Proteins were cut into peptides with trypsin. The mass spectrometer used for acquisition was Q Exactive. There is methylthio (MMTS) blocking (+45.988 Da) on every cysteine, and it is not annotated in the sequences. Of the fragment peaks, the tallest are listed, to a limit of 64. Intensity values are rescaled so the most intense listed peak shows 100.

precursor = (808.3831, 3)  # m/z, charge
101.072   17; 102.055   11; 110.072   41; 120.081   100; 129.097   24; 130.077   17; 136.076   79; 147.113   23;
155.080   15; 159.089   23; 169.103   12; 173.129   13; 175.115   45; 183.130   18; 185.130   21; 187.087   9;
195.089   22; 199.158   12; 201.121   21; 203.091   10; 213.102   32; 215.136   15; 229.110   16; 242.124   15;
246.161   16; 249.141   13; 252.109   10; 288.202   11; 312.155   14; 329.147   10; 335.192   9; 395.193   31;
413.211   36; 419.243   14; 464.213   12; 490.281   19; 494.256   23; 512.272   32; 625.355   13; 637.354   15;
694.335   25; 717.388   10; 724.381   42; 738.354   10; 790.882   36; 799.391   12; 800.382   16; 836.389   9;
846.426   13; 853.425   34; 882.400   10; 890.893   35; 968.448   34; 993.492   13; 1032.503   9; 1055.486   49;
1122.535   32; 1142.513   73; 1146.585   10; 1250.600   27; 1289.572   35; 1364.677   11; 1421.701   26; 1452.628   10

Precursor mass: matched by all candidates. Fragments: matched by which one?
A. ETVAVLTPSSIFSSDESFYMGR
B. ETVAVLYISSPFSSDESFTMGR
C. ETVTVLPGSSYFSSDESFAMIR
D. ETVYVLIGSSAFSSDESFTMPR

C, ETVTVLPGSSYFSSDESFAMIR. Matched b and y ions: 0 for A, 0 for B, 12 for C and 1 for D.

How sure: 0.99
Assigned peaks:
* 288.20 = y2 +IR
* 419.24 = y3 +M
* 490.28 = y4 +A
* 637.35 = y5 +F
* 724.38 = y6 +S
* 853.43 = y7 +E
* 968.45 = y8 +D
* 1055.49 = y9 +S
* 1142.51 = y10 +S
* 1289.57 = y11 +F
* 1452.63 = y12 +Y
* 890.89 = y16(2+)
* 836.39 = y7-NH3
* 312.16 = b3-H2O
* 512.27 = b5-H2O
* 625.36 = b6-H2O
* 102.06 = a1
* 155.08 = int PG
* 329.15 = int PGSS
* 120.08 = Imm-F
* 136.08 = Imm-Y